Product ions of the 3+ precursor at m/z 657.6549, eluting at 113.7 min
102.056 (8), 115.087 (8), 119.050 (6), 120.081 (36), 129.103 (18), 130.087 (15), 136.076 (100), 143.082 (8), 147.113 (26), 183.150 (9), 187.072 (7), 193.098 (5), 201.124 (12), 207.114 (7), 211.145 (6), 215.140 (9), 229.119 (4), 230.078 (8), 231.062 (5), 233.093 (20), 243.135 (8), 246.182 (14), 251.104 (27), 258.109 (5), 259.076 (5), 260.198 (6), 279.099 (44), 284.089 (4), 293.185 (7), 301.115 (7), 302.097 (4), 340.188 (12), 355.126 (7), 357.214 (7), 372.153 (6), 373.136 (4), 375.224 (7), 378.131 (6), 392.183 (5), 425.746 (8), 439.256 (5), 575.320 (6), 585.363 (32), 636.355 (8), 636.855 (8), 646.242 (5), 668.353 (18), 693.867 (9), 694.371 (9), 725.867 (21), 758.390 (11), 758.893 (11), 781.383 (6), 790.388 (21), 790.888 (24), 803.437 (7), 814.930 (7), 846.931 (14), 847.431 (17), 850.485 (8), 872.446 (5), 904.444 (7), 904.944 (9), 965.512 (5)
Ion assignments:
m/z 147.113: y1
m/z 260.198: y2
m/z 850.485: y7
m/z 425.746: y7++
m/z 965.512: y8
m/z 575.320: y10++
m/z 668.353: y12++
m/z 725.867: y13++
m/z 790.388: y14++
m/z 846.931: y15++
m/z 904.444: y16++
m/z 279.099: b2
m/z 392.183: b3
m/z 129.103: y1-H2O
m/z 130.087: y1-NH3
m/z 636.355: y12-CH4SO++
m/z 693.867: y13-CH4SO++
m/z 758.390: y14-CH4SO++
m/z 781.383: y14-H2O++
m/z 814.930: y15-CH4SO++
m/z 872.446: y16-CH4SO++
m/z 251.104: a2
m/z 187.072: internal GE
m/z 201.124: internal SL
m/z 215.140: internal IE-CO
m/z 229.119: internal DI
m/z 243.135: internal IE
m/z 258.109: internal GEA
m/z 373.136: internal DGEA
m/z 102.056: imm(E)
m/z 136.076: imm(Y)
m/z 636.855: y12-CH4SO++ M+1
m/z 694.371: y13-CH4SO++ M+1
m/z 758.893: y14-CH4SO++ M+1
m/z 790.888: y14++ M+1
m/z 847.431: y15++ M+1
m/z 904.944: y16++ M+1
Peptide: YDIEDGEAIDSRSLM[+15.9949]IK
How sure: near certain
Also possible: none in contention
Modifications: oxidation on M15 | Elemental formula: C83H135N21O32S | Calculated mass: 1969.9303 Da | Intensity explained: 68% | Backbone bonds with an ion: 10 of 16 | Protein match: Ras GTPase-activating-like protein IQGAP2 (IQGAP2, Q13576) | Organism: Homo sapiens | Observed mass: 1969.943 Da

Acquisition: The sample analysed here came from Homo sapiens. Enzyme used for proteolysis: trypsin. Acquired with HCD fragmentation.